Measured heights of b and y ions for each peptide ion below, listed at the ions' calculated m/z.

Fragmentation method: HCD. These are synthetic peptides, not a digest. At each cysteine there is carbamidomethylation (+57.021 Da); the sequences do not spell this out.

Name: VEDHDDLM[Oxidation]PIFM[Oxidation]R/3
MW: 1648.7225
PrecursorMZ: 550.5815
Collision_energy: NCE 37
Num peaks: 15
175.119 278 y1
229.118 87 b2
235.115 33 y3++
322.154 41 y2
340.183 183 y5++
344.145 38 b3
356.133 175 b6++
469.223 493 y3
481.204 135 b4
582.307 161 y4
596.231 225 b5
679.360 757 y5
711.258 999 b6
824.342 862 b7
971.378 140 b8

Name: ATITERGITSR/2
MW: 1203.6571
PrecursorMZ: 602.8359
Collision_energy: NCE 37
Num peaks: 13
173.092 414 b2
175.119 999 y1
345.206 362 y6++
363.199 130 y3
409.728 96 y7++
516.793 105 y9++
533.304 446 y5
567.317 103 y10++
672.367 361 b6
729.389 86 b7
842.473 110 b8
943.521 66 b9
1030.553 150 b10

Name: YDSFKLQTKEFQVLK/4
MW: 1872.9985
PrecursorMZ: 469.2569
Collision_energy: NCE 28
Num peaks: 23
147.113 181 y1
244.166 14 y4++
260.197 79 y2
279.098 149 b2
359.265 44 y3
366.130 10 b3
441.721 27 b7++
446.269 14 y7++
454.610 32 y11+++
487.324 12 y4
496.792 26 y8++
503.633 93 y12+++
532.643 793 y13+++
560.822 24 y9++
570.986 999 y14+++
617.364 135 y10++
634.392 49 y5
681.411 188 y11++
754.945 59 y12++
763.435 107 y6
882.436 24 b7
891.530 11 y7
992.578 19 y8

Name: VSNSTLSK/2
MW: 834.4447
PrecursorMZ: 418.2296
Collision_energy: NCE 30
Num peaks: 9
147.113 192 y1
187.108 211 b2
234.145 258 y2
347.229 140 y3
448.277 98 y4
489.230 12 b5
535.309 187 y5
649.352 455 y6
736.384 999 y7

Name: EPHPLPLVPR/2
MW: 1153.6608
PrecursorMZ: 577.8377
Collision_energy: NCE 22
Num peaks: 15
175.119 2 y1
227.103 4 b2
272.172 14 y2
291.192 2 y5++
364.162 69 b3
371.240 2 y3
396.261 23 y7++
464.790 999 y8++
513.316 171 y9++
574.298 4 b5
581.377 51 y5
694.461 15 y6
791.514 147 y7
883.504 4 b8
928.573 11 y8

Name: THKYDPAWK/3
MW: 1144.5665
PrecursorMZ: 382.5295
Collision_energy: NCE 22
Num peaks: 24
147.113 36 y1
184.108 1 b3++
239.114 71 b2
251.145 187 y4++
265.640 10 b4++
308.658 10 y5++
323.153 999 b5++
333.192 111 y2
367.209 19 b3
371.680 23 b6++
390.190 4 y6++
404.229 62 y3
407.198 71 b7++
454.237 54 y7++
500.238 30 b8++
501.282 525 y4
522.767 91 y8++
530.272 40 b4
616.309 9 y5
645.299 45 b5
742.352 1 b6
779.372 9 y6
813.389 20 b7
907.467 2 y7

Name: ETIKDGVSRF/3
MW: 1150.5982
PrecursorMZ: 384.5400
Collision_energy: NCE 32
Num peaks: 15
166.086 62 y1
205.113 9 y3++
231.098 6 b2
254.648 5 y4++
322.187 56 y2
404.719 160 y7++
409.219 999 y3
461.261 16 y8++
493.767 2 b9++
508.288 81 y4
511.785 8 y9++
565.309 194 y5
644.325 7 b6
680.336 253 y6
808.431 47 y7

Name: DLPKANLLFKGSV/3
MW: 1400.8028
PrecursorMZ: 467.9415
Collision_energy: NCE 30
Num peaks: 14
118.086 331 y1
205.118 62 y2
229.118 231 b2
390.235 188 y4
439.261 48 y8++
537.303 408 y5
538.827 136 y10++
587.353 999 y11++
639.346 195 b6
643.895 36 y12++
650.387 124 y6
752.430 101 b7
763.471 76 y7
877.514 40 y8

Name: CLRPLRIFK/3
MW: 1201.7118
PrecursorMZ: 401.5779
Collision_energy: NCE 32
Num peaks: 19
147.113 553 y1
204.136 31 y3++
215.615 52 b3++
264.142 15 b4++
274.122 94 b2
294.181 106 y2
387.255 193 y6++
398.734 999 b6++
407.265 27 y3
430.223 124 b3
455.276 245 b7++
465.306 131 y7++
521.848 240 y8++
528.810 332 b8++
563.366 29 y4
640.360 65 b5
676.450 30 y5
773.503 109 y6
909.545 17 b7

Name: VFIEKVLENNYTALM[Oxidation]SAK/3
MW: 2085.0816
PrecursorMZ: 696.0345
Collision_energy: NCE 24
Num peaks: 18
147.113 241 y1
247.144 834 b2
305.182 99 y3
360.228 118 b3
369.197 68 y7++
450.728 82 y8++
452.217 76 y4
565.301 240 y5
593.827 191 b10++
636.339 467 y6
675.359 207 b11++
737.386 999 y7
799.416 114 y14++
863.938 203 y15++
900.450 311 y8
920.480 450 y16++
994.014 165 y17++
1186.647 126 b10

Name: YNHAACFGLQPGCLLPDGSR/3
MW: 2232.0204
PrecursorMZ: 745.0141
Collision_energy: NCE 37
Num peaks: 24
175.119 142 y1
262.151 16 y2
266.130 61 y5++
319.172 999 y3
415.172 243 b3
432.677 12 b7++
434.199 82 y4
459.229 15 y8++
461.187 43 b8++
486.210 219 b4
531.252 913 y5
536.266 71 y10++
557.247 230 b5
644.336 311 y6
717.277 134 b6
757.420 210 y7
864.346 99 b7
917.451 123 y8
921.367 366 b8
974.472 242 y9
1034.451 116 b9
1071.525 810 y10
1162.510 79 b10
1199.584 23 y11

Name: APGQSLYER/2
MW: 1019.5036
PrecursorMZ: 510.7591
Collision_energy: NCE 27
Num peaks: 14
169.097 119 b2
175.119 52 y1
226.119 54 b3
304.162 23 y2
354.177 65 b4
467.225 91 y3
475.241 999 y8++
580.309 45 y4
667.341 210 y5
717.357 19 b7
795.400 57 y6
846.399 20 b8
852.421 321 y7
949.474 34 y8

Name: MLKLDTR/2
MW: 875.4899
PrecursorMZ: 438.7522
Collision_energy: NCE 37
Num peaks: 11
175.119 87 y1
245.132 24 b2
276.167 999 y2
316.690 63 y5++
373.227 21 b3
373.232 21 y6++
391.194 90 y3
504.278 252 y4
601.338 11 b5
632.373 304 y5
745.457 104 y6